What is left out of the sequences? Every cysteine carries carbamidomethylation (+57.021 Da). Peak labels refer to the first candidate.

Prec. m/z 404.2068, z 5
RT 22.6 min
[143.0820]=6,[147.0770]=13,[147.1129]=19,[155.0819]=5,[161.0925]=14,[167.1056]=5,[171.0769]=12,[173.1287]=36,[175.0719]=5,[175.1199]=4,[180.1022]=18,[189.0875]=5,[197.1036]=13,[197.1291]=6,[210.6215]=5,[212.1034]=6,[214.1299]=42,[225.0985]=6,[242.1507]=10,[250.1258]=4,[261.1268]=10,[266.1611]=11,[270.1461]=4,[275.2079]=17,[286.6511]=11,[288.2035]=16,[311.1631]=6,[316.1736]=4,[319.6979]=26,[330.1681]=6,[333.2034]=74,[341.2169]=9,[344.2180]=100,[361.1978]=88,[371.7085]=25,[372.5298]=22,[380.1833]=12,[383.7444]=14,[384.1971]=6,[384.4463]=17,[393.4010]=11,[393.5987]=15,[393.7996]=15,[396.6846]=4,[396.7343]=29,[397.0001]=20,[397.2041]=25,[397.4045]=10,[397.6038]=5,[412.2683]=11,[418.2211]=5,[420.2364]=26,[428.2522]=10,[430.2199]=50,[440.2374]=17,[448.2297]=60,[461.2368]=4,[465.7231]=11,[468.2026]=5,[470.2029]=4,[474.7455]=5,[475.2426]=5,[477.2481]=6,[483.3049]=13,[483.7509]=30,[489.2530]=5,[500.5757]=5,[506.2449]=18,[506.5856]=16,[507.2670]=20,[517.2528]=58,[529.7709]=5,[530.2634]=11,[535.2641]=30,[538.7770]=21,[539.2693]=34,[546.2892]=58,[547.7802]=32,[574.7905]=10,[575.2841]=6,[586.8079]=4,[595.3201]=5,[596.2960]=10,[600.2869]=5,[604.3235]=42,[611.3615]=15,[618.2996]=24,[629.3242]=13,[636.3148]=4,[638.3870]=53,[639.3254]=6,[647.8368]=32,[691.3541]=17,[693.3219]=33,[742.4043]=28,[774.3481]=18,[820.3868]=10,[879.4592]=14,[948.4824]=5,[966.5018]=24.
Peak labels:
| m/z | ion |
|---|---|
| 147.1129 | y1 |
| 275.2079 | y2 |
| 412.2683 | y3 |
| 483.3049 | y4 |
| 611.3615 | y5 |
| 742.4043 | y6 |
| 371.7085 | y6²⁺ |
| 879.4592 | y7 |
| 440.2374 | y7²⁺ |
| 966.5018 | y8 |
| 483.7509 | y8²⁺ |
| 547.7802 | y9²⁺ |
| 604.3235 | y10²⁺ |
| 647.8368 | y11²⁺ |
| 691.3541 | y12²⁺ |
| 461.2368 | y12³⁺ |
| 214.1299 | b2 |
| 361.1978 | b3 |
| 448.2297 | b4 |
| 535.2641 | b5 |
| 636.3148 | b6 |
| 948.4824 | y8-H2O |
| 474.7455 | y8-H2O²⁺ |
| 475.2426 | y8-NH3²⁺ |
| 538.7770 | y9-H2O²⁺ |
| 539.2693 | y9-NH3²⁺ |
| 595.3201 | y10-H2O²⁺ |
| 639.3254 | y11-NH3²⁺ |
| 820.3868 | y15-NH3²⁺ |
| 197.1036 | b2-NH3 |
| 430.2199 | b4-H2O |
| 517.2528 | b5-H2O |
| 618.2996 | b6-H2O |
| 396.6846 | b8-H2O²⁺ |
| 333.2034 | a3 |
| 420.2364 | a4 |
| 507.2670 | a5 |
| 147.0770 | int SS-CO |
| 161.0925 | int ST-CO |
| 171.0769 | int ST-H2O |
| 175.0719 | int SS |
| 189.0875 | int ST |
| 225.0985 | int SH |
| 242.1507 | int LQ |
| 266.1611 | int HK |
| 468.2026 | int HMQA |
Sequences that fit:
#1 RGFSSTSSLQSHMQAHKK 99%
PTMs: none
Elemental formula: C84H137N29O27S
Error: +0.8 ppm
Species: Homo sapiens
Precursor neutral mass: 2015.998 Da
Order taken from the database: R1-G2

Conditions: This one is from Homo sapiens. enzyme=trypsin. Acquired with HCD fragmentation.